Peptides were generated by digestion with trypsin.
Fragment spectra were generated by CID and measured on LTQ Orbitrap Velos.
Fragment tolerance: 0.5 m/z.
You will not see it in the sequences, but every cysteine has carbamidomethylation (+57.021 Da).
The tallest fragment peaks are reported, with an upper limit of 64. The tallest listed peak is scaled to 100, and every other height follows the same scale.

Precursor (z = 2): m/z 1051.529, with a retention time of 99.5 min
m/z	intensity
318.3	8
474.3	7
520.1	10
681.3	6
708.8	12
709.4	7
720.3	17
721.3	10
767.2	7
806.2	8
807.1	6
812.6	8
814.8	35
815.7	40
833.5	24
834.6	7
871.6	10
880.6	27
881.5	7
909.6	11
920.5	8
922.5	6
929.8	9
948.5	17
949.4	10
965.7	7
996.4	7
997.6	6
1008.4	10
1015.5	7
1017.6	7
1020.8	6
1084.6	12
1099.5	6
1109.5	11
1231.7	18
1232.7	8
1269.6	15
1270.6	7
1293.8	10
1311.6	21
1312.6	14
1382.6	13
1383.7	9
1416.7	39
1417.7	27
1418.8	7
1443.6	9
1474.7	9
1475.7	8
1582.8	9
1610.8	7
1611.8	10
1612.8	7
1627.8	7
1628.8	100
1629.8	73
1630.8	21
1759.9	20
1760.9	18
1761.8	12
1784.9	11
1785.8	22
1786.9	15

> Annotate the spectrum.
y2 +YK[Label:13C(6)15N(2)] 318.3
y4 +SD 520.1
y6 +SL 720.3
y7 +I 833.5
y8 +D 948.5
y9 +K[Label:13C(6)15N(2)] 1084.6
y10 +F 1231.7
y12 +GQ 1416.7
y12^2 708.8
y14 +PD 1628.8
y14^2 814.8
y15 +M 1759.9
y15^2 880.6
b5 474.3
b12 1269.6
b13 +I 1382.6
b15 +SL 1582.8
b17 +SD 1784.9
y14-H2O 1610.8
y14-NH3 1611.8
y6 isotope 721.3
y7 isotope 834.6
y8 isotope 949.4
y10 isotope 1232.7
b12 isotope 1270.6
b13 isotope 1383.7
y12 isotope 1417.7
y14-NH3 isotope 1612.8
y14 isotope 1629.8
y15 isotope 1760.9

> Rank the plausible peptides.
{"ATAVMPDGQFK[Label:13C(6)15N(2)]DISLSDYK[Label:13C(6)15N(2)]": "almost certain, 99%"}

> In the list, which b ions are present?
b5, b12, b13, b15 and b17.

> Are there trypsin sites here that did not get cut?
The peptide contains none.

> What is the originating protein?
Peroxiredoxin-1 (PRDX1, Q06830), residues 17 to 35.

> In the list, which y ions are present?
y2, y4, y6, y7, y8, y9, y10, y12, y14 and y15.